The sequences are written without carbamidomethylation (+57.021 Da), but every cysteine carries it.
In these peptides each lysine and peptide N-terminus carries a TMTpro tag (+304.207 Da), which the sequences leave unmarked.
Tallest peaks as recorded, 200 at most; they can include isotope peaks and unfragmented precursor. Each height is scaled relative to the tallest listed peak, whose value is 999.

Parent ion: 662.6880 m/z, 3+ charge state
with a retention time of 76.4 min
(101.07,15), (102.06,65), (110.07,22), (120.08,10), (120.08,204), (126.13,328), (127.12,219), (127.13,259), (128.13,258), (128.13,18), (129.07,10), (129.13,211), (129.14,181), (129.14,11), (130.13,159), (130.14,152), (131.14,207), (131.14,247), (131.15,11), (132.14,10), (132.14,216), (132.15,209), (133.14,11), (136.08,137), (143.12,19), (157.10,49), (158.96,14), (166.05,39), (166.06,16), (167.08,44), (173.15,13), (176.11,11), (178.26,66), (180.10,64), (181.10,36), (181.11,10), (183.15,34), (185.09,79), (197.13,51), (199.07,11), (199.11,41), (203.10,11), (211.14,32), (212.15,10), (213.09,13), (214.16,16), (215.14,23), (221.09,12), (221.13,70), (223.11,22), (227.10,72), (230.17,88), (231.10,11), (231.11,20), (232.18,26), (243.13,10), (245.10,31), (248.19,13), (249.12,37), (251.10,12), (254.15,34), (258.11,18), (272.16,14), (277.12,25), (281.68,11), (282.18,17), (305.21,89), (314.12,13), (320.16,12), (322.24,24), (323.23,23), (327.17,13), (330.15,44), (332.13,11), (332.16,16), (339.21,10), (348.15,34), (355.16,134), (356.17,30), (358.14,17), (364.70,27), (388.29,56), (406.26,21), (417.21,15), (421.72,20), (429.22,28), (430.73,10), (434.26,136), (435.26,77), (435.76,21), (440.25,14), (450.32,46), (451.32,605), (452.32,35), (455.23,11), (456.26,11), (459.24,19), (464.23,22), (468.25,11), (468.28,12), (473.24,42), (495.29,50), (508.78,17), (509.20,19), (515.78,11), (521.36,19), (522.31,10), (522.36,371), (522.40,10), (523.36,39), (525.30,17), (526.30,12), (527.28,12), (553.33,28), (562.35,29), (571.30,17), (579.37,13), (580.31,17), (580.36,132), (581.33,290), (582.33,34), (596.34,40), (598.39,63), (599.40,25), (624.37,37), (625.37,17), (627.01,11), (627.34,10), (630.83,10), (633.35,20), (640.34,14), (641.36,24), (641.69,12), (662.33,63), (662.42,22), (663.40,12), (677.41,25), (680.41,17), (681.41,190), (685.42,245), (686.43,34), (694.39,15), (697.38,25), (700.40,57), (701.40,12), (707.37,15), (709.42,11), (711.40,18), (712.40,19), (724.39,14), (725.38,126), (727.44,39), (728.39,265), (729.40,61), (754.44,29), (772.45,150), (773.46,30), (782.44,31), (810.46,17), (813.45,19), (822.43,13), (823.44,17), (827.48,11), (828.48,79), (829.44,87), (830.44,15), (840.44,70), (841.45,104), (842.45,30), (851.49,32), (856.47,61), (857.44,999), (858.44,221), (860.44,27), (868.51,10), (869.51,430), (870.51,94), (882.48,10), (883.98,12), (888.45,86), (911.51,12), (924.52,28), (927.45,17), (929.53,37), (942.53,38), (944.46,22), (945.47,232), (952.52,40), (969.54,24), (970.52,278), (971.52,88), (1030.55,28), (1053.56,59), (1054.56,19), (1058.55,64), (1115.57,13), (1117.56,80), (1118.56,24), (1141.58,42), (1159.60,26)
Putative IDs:
1. EFFEIM[Oxidation]PSYAK (prob. 99%)
Precursor error: -2.2 ppm
Share of listed intensity explained: 69%
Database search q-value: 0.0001
From protein: Propionyl-CoA carboxylase beta chain, mitochondrial (Pccb, Q99MN9)
Order not shown by the fragments: none
Interpreted peaks: 102.06 = immonium E, 120.08 = immonium F, 126.13 = reporter, 127.12 = reporter, 127.13 = reporter, 128.13 = reporter, 128.13 = reporter, 129.13 = reporter, 129.14 = reporter, 129.14 = reporter, 130.13 = reporter, 130.14 = reporter, 131.14 = reporter, 131.14 = reporter, 131.15 = reporter, 132.14 = reporter, 132.14 = reporter, 132.15 = reporter, 133.14 = reporter, 136.08 = immonium Y, 157.10 = internal PS-CO, 167.08 = internal PS-H2O, 185.09 = internal PS, 215.14 = internal EI-CO, 223.11 = internal SY-CO, 243.13 = internal EI, 245.10 = internal M[Oxidation]P, 249.12 = internal FE-CO, 251.10 = internal SY, 277.12 = internal FE, 305.21 = tag ion, 314.12 = internal M[Oxidation]PS-H2O, 330.15 = internal PSY-H2O, 332.13 = internal M[Oxidation]PS, 348.15 = internal PSY, 406.26 = a1, 434.26 = b1, 435.26 = b1 M+1, 451.32 = y1, 452.32 = y1 M+1, 508.78 = y6++, 522.36 = y2, 523.36 = y2 M+1, 553.33 = a2, 581.33 = b2, 582.33 = b2 M+1, 641.36 = p-CH4SO+++, 641.69 = p-CH4SO+++ M+1, 685.42 = y3, 686.43 = y3 M+1, 700.40 = a3, 701.40 = a3 M+1, 728.39 = b3, 729.40 = b3 M+1, 754.44 = y4-H2O, 772.45 = y4, 773.46 = y4 M+1, 829.44 = a4, 830.44 = a4 M+1, 851.49 = y5-H2O, 857.44 = b4, 858.44 = b4 M+1, 869.51 = y5, 870.51 = y5 M+1, 942.53 = a5, 952.52 = b5-H2O, 970.52 = b5, 971.52 = b5 M+1, 1053.56 = b6-CH4SO, 1054.56 = b6-CH4SO M+1, 1117.56 = b6, 1118.56 = b6 M+1

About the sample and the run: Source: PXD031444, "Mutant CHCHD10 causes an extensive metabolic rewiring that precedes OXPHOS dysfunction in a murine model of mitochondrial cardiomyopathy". Derived from Mus musculus. Enzymatic digestion was performed using trypsin. Spectra were acquired by HCD fragmentation; the instrument was Orbitrap Fusion Lumos.